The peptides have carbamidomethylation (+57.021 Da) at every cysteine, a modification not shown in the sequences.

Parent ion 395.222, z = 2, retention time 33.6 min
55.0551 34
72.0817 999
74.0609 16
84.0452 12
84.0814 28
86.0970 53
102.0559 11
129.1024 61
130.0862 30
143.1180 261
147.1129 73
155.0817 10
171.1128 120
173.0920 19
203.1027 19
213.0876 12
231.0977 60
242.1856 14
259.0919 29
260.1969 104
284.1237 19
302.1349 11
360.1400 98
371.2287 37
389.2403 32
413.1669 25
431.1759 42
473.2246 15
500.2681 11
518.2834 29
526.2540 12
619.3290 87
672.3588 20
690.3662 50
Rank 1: VATEEIK [very high]
Modifications: none
Molecular formula: C34H60N8O13
Theoretical neutral mass: 788.4280 Da
Share of listed intensity explained: 97%
Bonds covered: 6 of 6
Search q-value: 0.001
Precursor neutral mass: 788.429 Da
Explained peaks: V immonium = 72.08 | T immonium = 74.06 | E-H2O immonium = 84.05 | K-NH3 immonium = 84.08 | L/I immonium = 86.10 | E immonium = 102.06 | y1-H2O = 129.10 | y1-NH3 = 130.09 | a2 = 143.12 | y1 = 147.11 | internal AT-H2O = 155.08 | b2 = 171.11 | internal AT = 173.09 | internal TE-CO = 203.10 | internal TE-H2O = 213.09 | internal TE = 231.10 | y2-H2O = 242.19 | internal EE = 259.09 | y2 = 260.20 | internal ATE-H2O = 284.12 | internal ATE = 302.13 | internal TEE = 360.14 | y3-H2O = 371.23 | y3 = 389.24 | internal ATEE = 431.18 | internal TEEI = 473.22 | y4-H2O = 500.27 | y4 = 518.28 | y5 = 619.33 | y6-H2O = 672.36 | y6 = 690.37

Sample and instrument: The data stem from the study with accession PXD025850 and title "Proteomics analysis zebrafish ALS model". Derived from Danio rerio. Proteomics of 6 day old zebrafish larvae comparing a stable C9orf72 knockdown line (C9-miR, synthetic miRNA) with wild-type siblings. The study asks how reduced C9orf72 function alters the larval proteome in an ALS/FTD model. Enzyme used for proteolysis: trypsin. MS instrument: Q Exactive.